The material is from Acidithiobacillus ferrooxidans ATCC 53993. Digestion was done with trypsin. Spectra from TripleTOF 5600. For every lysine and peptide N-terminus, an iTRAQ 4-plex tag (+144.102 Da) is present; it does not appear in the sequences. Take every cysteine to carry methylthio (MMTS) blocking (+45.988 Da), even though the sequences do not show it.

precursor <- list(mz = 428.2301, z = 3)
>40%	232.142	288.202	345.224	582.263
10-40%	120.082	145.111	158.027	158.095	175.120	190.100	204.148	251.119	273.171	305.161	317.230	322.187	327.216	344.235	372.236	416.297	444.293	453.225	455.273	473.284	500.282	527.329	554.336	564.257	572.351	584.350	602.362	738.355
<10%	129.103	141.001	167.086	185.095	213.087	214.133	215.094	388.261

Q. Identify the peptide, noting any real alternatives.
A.
#1 SIVTGVEMFR (99%)

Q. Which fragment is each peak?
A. 175.120 (y1), 322.187 (y2), 453.225 (y3), 582.263 (y4), 738.355 (y6), 232.142 (b1), 345.224 (b2), 444.293 (b3), 602.362 (b5), 158.095 (y1-NH3), 305.161 (y2-NH3), 564.257 (y4-H2O), 327.216 (b2-H2O), 527.329 (b4-H2O), 584.350 (b5-H2O), 204.148 (a1), 317.230 (a2), 416.297 (a3), 120.082 (F immonium)

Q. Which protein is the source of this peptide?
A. Elongation factor Tu (tuf, A0A179BLI9), residues 256 to 265.